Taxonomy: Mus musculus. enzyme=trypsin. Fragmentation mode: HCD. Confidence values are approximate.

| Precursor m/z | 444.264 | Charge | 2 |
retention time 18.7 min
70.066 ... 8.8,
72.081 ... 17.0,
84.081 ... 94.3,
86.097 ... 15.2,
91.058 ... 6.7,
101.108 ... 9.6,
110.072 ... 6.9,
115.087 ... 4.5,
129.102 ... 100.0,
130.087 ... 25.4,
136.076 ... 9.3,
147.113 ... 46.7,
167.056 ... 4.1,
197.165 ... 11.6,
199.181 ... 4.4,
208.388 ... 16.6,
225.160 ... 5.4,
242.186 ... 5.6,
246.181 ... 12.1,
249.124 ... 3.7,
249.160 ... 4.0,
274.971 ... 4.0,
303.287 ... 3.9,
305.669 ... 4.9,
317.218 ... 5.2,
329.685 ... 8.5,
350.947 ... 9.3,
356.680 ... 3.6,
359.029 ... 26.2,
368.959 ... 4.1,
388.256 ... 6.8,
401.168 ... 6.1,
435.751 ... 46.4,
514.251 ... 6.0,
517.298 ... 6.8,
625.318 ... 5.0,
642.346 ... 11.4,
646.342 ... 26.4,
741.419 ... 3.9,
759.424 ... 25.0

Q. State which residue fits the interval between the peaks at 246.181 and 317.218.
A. Observed difference: 71.037. Matching residue: alanine (A). Residue mass: 71.037.

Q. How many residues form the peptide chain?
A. 8 residues long.

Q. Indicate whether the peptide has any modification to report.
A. No modifications to list.

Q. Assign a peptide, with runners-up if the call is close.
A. KLEEAAVK - near certain, 99%

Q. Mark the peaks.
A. 72.081 is V immonium | 84.081 is K-NH3 immonium | 86.097 is L/I immonium | 101.108 is a1+ | 129.102 is y1-H2O+ | 130.087 is y1-NH3+ | 147.113 is y1+ | 225.160 is b2-NH3+ | 242.186 is b2+ | 246.181 is y2+ | 317.218 is y3+ | 388.256 is y4+ | 401.168 is int(EEAA) | 435.751 is prec-NH3++ | 517.298 is y5+ | 625.318 is b6-NH3+ | 642.346 is b6+ | 646.342 is y6+ | 741.419 is b7+ | 759.424 is y7+

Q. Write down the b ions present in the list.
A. b2, b6 and b7.